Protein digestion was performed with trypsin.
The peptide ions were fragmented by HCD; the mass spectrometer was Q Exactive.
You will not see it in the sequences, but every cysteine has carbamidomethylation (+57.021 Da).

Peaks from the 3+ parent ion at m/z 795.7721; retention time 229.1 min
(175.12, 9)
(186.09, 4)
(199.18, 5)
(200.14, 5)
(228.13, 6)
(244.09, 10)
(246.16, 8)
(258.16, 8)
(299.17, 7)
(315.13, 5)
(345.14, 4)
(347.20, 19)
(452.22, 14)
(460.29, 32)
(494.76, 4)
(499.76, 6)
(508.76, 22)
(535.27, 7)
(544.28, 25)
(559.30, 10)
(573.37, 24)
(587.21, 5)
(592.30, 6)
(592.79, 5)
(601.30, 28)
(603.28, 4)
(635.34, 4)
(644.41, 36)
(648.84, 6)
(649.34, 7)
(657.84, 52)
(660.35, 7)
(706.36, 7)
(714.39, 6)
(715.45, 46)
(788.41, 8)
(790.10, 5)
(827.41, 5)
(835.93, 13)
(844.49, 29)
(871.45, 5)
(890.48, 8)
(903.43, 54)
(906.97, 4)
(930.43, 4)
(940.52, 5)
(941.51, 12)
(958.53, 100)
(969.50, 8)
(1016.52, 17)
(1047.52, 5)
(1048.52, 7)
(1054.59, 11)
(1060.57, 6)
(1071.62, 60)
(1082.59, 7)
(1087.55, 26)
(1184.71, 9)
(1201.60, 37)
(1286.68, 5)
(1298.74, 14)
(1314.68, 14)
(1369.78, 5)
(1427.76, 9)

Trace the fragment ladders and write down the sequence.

The neutral mass of the precursor (m/z 795.7721, 3+) is 2384.294 Da.

y series, read from the C-terminus, starting from water plus a proton (19.018):
y1 175.12: +156.10 = R
y2 246.16: +71.04 = A
y3 347.20: +101.04 = T
y4 460.29: +113.09 = L/I
y5 573.37: +113.08 = L/I
y6 644.41: +71.04 = A
y7 715.45: +71.04 = A
y8 844.49: +129.04 = E
y9 958.53: +114.04 = N
y10 1071.62: +113.09 = L/I
y12 1298.74: +227.12 = a gap, perhaps A + R, or L/I + N, or Q + V
y13 1369.78: +71.04 = A
Step from the final y ion to the whole peptide (MH+): 1015.52 = a gap, left open

b ladder as read from the N-terminus, with a proton (1.007) as the base:
b2 258.16: +257.15 = a gap, perhaps E + K, or R + T
b? 559.30: +301.14 = a gap, left open
b? 660.35: +101.05 = T
b? 788.41: +128.06 = a gap, perhaps Q, or A + G
b? 903.43: +115.02 = D
b? 1016.52: +113.09 = L/I
b? 1087.55: +71.03 = A
b? 1201.60: +114.05 = N
b? 1314.68: +113.08 = L/I
b? 1427.76: +113.08 = L/I

Sequence with mass gaps: <gap 257.15><gap 301.14>T<gap 128.06>DLANLLNEAALLTAR. Any L could be I.

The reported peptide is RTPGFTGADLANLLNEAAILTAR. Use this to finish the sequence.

RT weighs 257.149, for the gap of 257.15.
PGF weighs 301.143, for the gap of 301.14.
GA weighs 128.059, for the gap of 128.06.
Whole peptide: calculated 2384.281 Da, measured 2384.294.

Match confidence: firm, 99%
Peak labels: 175.12: y1, 186.09: internal AN, 200.14: internal NL-CO, 228.13: internal NL, 244.09: internal NE, 246.16: y2, 258.16: b2, 299.17: internal LAN, 315.13: internal NEA, 345.14: internal TGAD, 347.20: y3, 452.22: b9++, 460.29: y4, 499.76: b10-H2O++, 508.76: b10++, 535.27: b11-H2O++, 544.28: b11++, 559.30: b5, 573.37: y5, 592.30: b12-H2O++, 592.79: b12-NH3++, 601.30: b12++, 644.41: y6, 648.84: b13-H2O++, 649.34: b13-NH3++, 657.84: b13++, 660.35: b6, 714.39: b14++, 715.45: y7, 788.41: b8, 790.10: prec-NH3+++, 827.41: b16-NH3++, 835.93: b16++, 844.49: y8, 871.45: b17++, 903.43: b9, 906.97: b18++, 940.52: y9-H2O, 941.51: y9-NH3, 958.53: y9, 1016.52: b10, 1054.59: y10-NH3, 1071.62: y10, 1087.55: b11, 1201.60: b12, 1286.68: a13, 1298.74: y12, 1314.68: b13, 1369.78: y13, 1427.76: b14